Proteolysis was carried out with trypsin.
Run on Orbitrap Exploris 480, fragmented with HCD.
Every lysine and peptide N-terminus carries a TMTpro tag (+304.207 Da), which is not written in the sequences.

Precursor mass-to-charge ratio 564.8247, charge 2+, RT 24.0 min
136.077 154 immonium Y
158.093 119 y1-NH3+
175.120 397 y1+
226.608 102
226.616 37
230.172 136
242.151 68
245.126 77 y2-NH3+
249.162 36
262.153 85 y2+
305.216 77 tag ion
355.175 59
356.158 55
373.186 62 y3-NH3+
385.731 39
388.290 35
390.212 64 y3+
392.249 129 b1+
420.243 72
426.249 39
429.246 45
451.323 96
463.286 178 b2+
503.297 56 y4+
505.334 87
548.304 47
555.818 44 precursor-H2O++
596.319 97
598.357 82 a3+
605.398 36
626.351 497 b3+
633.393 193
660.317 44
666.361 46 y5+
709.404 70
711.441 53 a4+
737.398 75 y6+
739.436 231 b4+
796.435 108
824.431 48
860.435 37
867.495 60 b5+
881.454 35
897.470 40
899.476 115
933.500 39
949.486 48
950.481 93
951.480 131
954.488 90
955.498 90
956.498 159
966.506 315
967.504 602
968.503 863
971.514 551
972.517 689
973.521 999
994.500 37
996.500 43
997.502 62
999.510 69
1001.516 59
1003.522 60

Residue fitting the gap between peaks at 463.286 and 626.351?
Gap 163.065: tyrosine (Y), residue mass 163.063.

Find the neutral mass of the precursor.
1127.635 Da, which is the difference m/z − 1.00728 multiplied by 2.

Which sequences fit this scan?
SAYIQSR
Confidence: 99%

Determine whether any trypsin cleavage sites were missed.
None present.

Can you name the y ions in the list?
y1, y2, y3, y4, y5 and y6.

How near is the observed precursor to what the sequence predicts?
The calculated m/z is 564.8203, so the error is +7.9 ppm.

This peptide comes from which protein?
Astrotactin-2 (Astn2, Q80Z10), residues 1296 to 1302; the same sequence is also encoded elsewhere (other genes: 1).